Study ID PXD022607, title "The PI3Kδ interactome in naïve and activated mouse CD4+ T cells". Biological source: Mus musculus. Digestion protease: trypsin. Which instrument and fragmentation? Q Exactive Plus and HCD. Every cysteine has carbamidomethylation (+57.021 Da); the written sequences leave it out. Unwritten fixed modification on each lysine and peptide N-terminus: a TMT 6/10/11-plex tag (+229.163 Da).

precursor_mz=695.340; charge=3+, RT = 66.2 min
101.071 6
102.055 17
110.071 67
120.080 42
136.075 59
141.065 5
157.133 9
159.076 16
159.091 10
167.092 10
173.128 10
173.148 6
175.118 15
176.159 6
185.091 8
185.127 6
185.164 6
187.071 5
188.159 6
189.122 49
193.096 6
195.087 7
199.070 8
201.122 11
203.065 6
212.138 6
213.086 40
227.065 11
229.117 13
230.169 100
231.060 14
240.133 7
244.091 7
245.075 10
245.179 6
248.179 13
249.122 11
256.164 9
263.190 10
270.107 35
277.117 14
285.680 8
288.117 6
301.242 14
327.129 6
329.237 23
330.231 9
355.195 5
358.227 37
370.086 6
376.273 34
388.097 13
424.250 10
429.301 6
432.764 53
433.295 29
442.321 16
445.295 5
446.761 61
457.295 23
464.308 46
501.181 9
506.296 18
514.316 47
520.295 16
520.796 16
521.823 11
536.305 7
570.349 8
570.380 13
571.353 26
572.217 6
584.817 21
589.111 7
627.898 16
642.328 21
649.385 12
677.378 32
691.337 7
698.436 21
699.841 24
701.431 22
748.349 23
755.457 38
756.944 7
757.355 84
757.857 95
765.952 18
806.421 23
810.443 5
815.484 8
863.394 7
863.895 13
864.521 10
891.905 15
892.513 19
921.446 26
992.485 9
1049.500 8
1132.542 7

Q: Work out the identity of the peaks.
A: y2+ +LG at 189.12; b1+ +V at 329.24; b2+ +L at 442.32; b3+ +Q at 570.38; b4+ +Q at 698.44; b5+ +G at 755.46; b6+ +H at 892.51; b6++ at 446.76; b7++ +F at 520.30; b8++ +E at 584.82; b9++ +D at 642.33; b10++ +D at 699.84; b11++ +D at 757.36; b13++ +PD at 863.39; b14++ +G at 891.91; b11-H2O++ at 748.35; a1+ at 301.24; a6+ at 864.52; int PDG at 270.11; immonium Q at 101.07; immonium E at 102.06; immonium H at 110.07; immonium F at 120.08; intact tag at 230.17; b7++ M+1 at 520.80; b11++ M+1 at 757.86; b13++ M+1 at 863.90

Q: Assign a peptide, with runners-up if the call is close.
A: {"VLQQGHFEDDDPDGLLG": "high"}

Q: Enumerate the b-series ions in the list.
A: b1, b2, b3, b4, b5, b6, b7, b8, b9, b10, b11, b13 and b14.

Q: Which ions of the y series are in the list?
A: y2.

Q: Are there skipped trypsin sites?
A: Zero.